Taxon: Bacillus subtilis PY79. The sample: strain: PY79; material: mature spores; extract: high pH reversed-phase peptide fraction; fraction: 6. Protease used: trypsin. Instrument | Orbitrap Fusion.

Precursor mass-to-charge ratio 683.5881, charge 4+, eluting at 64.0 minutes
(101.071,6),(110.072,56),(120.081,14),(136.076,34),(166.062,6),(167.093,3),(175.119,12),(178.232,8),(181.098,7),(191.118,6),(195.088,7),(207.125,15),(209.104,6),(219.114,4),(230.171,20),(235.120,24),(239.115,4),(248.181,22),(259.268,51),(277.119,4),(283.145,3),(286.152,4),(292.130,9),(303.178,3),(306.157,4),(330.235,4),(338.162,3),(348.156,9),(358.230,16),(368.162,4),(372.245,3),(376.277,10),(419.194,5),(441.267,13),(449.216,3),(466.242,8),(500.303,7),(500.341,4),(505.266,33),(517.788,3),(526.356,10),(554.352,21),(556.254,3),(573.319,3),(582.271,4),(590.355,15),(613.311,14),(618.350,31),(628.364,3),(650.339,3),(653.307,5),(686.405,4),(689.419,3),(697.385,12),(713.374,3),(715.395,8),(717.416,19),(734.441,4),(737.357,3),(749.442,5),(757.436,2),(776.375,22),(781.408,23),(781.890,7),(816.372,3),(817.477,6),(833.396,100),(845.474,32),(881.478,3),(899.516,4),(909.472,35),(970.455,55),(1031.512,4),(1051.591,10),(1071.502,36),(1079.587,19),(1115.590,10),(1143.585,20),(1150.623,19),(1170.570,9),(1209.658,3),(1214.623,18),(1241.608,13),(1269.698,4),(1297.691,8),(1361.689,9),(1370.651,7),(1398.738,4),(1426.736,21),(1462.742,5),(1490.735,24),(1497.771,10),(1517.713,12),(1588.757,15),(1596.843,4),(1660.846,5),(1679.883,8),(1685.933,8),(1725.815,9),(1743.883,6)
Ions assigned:
175.119 → y(1) +R
303.178 → y(2) +Q
466.242 → y(3) +Y
613.311 → y(4) +F
776.375 → y(5) +Y
833.396 → y(6) +G
970.455 → y(7) +H
1071.502 → y(8) +T
1170.570 → y(9) +V
1241.608 → y(10) +A
1370.651 → y(11) +E
1517.713 → y(12) +F
1588.757 → y(13) +A
1725.815 → y(14) +H
358.230 → b(1) +(tmt)-Q
505.266 → b(2) +M(ox)
618.350 → b(3) +I
781.408 → b(4) +Y
909.472 → b(5) +Q
1143.585 → b(7) +PH
1214.623 → b(8) +A
1361.689 → b(9) +F
1490.735 → b(10) +E
1660.846 → b(12) +AV
286.152 → y(2)-NH3
449.216 → y(3)-NH3
816.372 → y(6)-NH3
441.267 → b(2)-CH4SO
554.352 → b(3)-CH4SO
717.416 → b(4)-CH4SO
845.474 → b(5)-CH4SO
1079.587 → b(7)-CH4SO
1150.623 → b(8)-CH4SO
1297.691 → b(9)-CH4SO
1426.736 → b(10)-CH4SO
737.357 → b(10)-NH3^2+
1497.771 → b(11)-CH4SO
1596.843 → b(12)-CH4SO
1743.883 → b(13)-H2O
330.235 → a(1)
590.355 → a(3)
881.478 → a(5)
1115.590 → a(7)
1462.742 → a(10)
167.093 → internal-HG-CO
191.118 → internal-AF-CO
195.088 → internal-HG
207.125 → internal-PH-CO
209.104 → internal-HA
219.114 → internal-AF
235.120 → internal-PH
239.115 → internal-TH
277.119 → internal-FE
292.130 → internal-YQ
306.157 → internal-PHA
348.156 → internal-AFE
368.162 → internal-GYF
419.194 → internal-AFEA
582.271 → internal-PHAFE
653.307 → internal-PHAFEA
101.071 → Q immonium
110.072 → H immonium
120.081 → F immonium
136.076 → Y immonium
230.171 → whole tag
Candidate sequences:
#1 (tmt)-QM(ox)IYQPHAFEAVTHGYFYQR 0.99
Molecular formula: C124[13C]4H180N31[15N]O33S; Calculated monoisotopic mass: 2730.3216 Da; Mass error: +0.6 ppm; Cleavages seen: 19 of 19; Residues whose order the peaks leave open: none